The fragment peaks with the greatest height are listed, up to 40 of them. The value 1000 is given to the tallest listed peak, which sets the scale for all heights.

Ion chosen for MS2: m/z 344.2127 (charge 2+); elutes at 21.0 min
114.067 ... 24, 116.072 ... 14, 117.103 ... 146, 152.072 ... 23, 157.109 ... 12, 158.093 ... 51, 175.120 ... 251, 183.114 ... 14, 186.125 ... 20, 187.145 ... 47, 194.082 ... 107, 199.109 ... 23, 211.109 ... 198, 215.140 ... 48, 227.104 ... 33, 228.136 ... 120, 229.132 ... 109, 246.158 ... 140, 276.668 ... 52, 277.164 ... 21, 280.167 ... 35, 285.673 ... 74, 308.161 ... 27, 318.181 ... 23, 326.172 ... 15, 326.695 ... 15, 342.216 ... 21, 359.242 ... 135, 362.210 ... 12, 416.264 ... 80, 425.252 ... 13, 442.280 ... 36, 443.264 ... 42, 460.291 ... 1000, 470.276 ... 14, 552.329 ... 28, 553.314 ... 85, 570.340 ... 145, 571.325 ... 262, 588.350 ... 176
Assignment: VQTLAR (90%); or VQTIAR (10%)
Leucine and isoleucine cannot be told apart here.
PTMs: none
Theoretical neutral mass: 686.4075 Da
Mass error: +4.8 ppm
Explained intensity: 78%
Observed mass: 686.411 Da
Peak assignments (top candidate): y_1-H2O (157.109) | y_1-NH3 (158.093) | y_1 (175.120) | internal TL-CO (187.145) | b_2-NH3 (211.109) | internal TL (215.140) | b_2 (228.136) | y_2-NH3 (229.132) | y_2 (246.158) | y_5-H2O²⁺ (285.673) | y_3-NH3 (342.216) | y_3 (359.242) | y_4-H2O (442.280) | y_4-NH3 (443.264) | y_4 (460.291) | y_5-H2O (570.340) | y_5-NH3 (571.325) | y_5 (588.350)

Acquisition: This sample is of Homo sapiens origin. Fragmentation technique: HCD.